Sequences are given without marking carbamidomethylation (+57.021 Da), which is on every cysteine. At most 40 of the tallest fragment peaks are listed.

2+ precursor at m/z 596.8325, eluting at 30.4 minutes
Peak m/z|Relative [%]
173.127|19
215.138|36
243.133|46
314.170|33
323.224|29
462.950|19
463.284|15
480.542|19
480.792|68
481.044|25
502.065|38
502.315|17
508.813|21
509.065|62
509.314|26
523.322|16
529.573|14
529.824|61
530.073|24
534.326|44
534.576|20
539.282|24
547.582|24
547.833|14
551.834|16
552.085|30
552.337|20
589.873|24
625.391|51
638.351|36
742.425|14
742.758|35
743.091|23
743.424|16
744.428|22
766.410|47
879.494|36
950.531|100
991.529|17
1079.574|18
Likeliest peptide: LEALQVTGSFK (very strong)
Chemical formula: C54H89N13O17 | Calculated monoisotopic mass: 1191.6499 Da | Error: +0.4 ppm | Share of listed intensity explained: 31% | Bond coverage: 6 of 10 | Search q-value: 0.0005 | Protein match: Phenylserine dehydratase (psdht, A0A0D8FXN4) | Organism: Ferrimicrobium acidiphilum | Measured neutral mass: 1191.650 Da
What each peak is: 215.14 (a2), 243.13 (b2), 314.17 (b3), 539.28 (y5), 638.35 (y6), 766.41 (y7), 879.49 (y8), 950.53 (y9), 1079.57 (y10)

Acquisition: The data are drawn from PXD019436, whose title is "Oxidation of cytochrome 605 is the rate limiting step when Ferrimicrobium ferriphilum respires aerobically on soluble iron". Species sampled: Ferrimicrobium acidiphilum DSM 19497. Conditions of this sample: strain: DSM 19497; material: cells. The digestion used trypsin. These are HCD spectra acquired on Orbitrap Fusion.